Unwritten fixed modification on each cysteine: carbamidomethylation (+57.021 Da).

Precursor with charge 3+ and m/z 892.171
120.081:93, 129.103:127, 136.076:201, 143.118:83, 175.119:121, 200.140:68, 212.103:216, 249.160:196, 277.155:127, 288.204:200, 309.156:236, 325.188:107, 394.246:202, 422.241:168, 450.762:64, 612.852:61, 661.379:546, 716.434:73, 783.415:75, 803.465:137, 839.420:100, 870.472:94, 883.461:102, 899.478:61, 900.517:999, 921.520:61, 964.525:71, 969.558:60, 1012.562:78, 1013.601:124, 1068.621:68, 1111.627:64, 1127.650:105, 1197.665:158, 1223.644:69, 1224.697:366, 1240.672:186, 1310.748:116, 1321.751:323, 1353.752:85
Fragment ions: y1 +R 175.119, y2 +L 288.204, y6 716.434, y7 +S 803.465, y8 +P 900.517, y8(2+) 450.762, y9 +L 1013.601, y10 +N 1127.650, y11 +P 1224.697, y11(2+) 612.852, y12 +P 1321.751, y12(2+) 661.379, b2 +LY 277.155, b7 899.478, b8 +L 1012.562, b9 +V 1111.627, b10 +E 1240.672, b11 +I 1353.752, b10-NH3 1223.644, a2 249.160, internal PN 212.103, internal PPN 309.156, internal PNL 325.188, internal IPPN 422.241, imm(Y) 136.076
Candidate peptides: {"LYISK[+43.0058]NHLVEIPPNLPSSLVELR": "90%"}
Modified residues: carbamylation on K5
Calculated mass: 2673.4854 Da
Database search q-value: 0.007
Protein match: Biglycan (BGN, P21810)
Species: Homo sapiens

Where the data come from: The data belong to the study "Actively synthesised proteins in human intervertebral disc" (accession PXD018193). Biological source: Homo sapiens. The study examines newly synthesised proteins in human intervertebral disc tissue to compare young (scoliosis surgery) and aged degenerated discs. Nucleus pulposus and annulus fibrosus explants were cultured ex vivo with heavy arginine and lysine so that only newly made proteins carry the label. Conditions of this sample: material: nucleus pulposus; clinical group: adolescent idiopathic scoliosis (young, non-degenerated); treatment: ex vivo explant culture with heavy arginine and lysine in hypoxia (1% oxygen); time: 7 days; medium: arginine- and lysine-free alpha-MEM with 10% dialysed FBS, Arg6 and Lys4. Protease used: trypsin. Instrument: Orbitrap Fusion Lumos (fragmentation by HCD).